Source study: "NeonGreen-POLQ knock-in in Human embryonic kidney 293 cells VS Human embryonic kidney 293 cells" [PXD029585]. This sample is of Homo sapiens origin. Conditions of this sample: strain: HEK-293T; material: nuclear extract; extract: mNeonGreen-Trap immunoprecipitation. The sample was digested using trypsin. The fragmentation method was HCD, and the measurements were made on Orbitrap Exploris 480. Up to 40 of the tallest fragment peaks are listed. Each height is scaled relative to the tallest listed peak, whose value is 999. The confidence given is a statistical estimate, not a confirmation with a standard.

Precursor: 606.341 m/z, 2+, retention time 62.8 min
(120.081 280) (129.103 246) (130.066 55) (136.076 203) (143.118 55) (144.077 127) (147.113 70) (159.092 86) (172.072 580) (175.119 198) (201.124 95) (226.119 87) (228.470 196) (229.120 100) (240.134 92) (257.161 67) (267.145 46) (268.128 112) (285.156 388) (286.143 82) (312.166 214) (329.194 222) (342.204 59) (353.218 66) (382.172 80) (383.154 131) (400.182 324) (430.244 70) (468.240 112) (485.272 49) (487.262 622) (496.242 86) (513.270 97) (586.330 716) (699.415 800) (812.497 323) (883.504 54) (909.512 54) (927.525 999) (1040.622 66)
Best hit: NGIDILVGTPGR - 99%
Modifications: none
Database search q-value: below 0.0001
Measured neutral mass: 1210.667 Da
Identified fragments: 175.119 y1 | 329.194 y3 | 430.244 y4 | 487.262 y5 | 586.330 y6 | 699.415 y7 | 812.497 y8 | 927.525 y9 | 1040.622 y10 | 172.072 b2 | 285.156 b3 | 400.182 b4 | 513.270 b5 | 312.166 y3-NH3 | 909.512 y9-H2O | 267.145 b3-H2O | 268.128 b3-NH3 | 382.172 b4-H2O | 383.154 b4-NH3 | 496.242 b5-NH3 | 144.077 a2 | 257.161 a3 | 485.272 a5 | 201.124 internal ID-CO | 229.120 internal ID | 342.204 internal IDI